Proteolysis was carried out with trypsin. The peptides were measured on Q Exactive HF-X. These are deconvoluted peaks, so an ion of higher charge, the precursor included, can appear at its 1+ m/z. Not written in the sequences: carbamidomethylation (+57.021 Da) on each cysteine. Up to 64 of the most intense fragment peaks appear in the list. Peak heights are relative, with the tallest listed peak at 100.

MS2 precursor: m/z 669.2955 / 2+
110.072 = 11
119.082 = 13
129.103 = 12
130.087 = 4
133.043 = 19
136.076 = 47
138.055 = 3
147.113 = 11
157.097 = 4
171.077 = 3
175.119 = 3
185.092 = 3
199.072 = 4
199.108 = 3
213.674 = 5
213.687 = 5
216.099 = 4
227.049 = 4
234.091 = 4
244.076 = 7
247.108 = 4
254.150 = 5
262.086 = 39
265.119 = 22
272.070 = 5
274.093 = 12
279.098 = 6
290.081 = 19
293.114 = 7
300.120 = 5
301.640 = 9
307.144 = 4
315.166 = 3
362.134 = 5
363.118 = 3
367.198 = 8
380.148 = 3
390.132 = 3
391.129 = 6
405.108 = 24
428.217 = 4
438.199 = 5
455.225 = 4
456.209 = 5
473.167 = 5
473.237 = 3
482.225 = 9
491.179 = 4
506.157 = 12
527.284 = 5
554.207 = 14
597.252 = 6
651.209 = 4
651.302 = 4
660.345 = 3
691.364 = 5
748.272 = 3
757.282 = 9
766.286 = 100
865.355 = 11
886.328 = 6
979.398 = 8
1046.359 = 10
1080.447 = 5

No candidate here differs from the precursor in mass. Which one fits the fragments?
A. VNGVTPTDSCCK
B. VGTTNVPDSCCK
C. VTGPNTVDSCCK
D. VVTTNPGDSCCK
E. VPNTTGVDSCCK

VGTTNVPDSCCK, candidate B. Matched b and y ions: 3 for A, 9 for B, 4 for C, 3 for D and 3 for E.

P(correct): 0.99
Identified fragments:
766.286,y6+
133.043,imm C(cam)
554.207,y4+
129.103,a2+
147.113,y1+
865.355,y7+
979.398,y8+
1080.447,y9+
456.209,b5-NH3+
300.120,internal PDS
130.087,y1-NH3+
307.144,y2+
157.097,b2+
455.225,b5-H2O+
473.237,b5+
748.272,y6-H2O+
315.166,internal TNV